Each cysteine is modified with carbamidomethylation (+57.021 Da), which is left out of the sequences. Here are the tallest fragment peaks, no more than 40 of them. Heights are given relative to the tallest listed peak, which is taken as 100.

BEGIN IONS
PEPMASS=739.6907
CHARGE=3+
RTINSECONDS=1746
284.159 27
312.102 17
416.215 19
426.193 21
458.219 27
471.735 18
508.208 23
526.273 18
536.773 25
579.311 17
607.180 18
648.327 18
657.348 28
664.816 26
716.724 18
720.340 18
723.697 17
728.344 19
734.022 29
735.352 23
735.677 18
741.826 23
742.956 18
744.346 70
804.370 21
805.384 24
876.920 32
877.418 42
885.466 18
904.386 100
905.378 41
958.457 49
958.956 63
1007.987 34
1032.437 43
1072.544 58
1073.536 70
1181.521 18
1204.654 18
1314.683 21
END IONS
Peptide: TTVYQGHTALLQCEAQGDPK
Assignment confidence: probable
Modified residues: only the fixed ones
Elemental formula: C94H149N27O33S
Calculated mass: 2216.0532 Da
Error: -1.3 ppm
Explained intensity: 55%
Bonds covered: 8 of 19
Precursor neutral mass: 2216.050 Da
Residues whose order the peaks leave open: Q5-L10, E14-Q16, G17-K20
Identified fragments: 904.386 y8; 744.346 y7; 958.956 y17^2 13C; 1072.544 b10; 958.457 y17^2; 1032.437 y9; 877.418 y16^2 13C; 1007.987 y18^2; 876.920 y16^2; 734.022 p-NH3^3; 657.348 b12^2; 284.159 b3-H2O; 536.773 b10^2; 508.208 y9-NH3^2; 804.370 y15-NH3^2; 416.215 y4

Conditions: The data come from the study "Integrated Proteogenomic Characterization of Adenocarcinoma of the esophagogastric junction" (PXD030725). The material is from Homo sapiens. Sample details: material: esophagogastric junction tissue. Proteins were subjected to digestion with trypsin. Measurements were performed with autoflex as the instrument.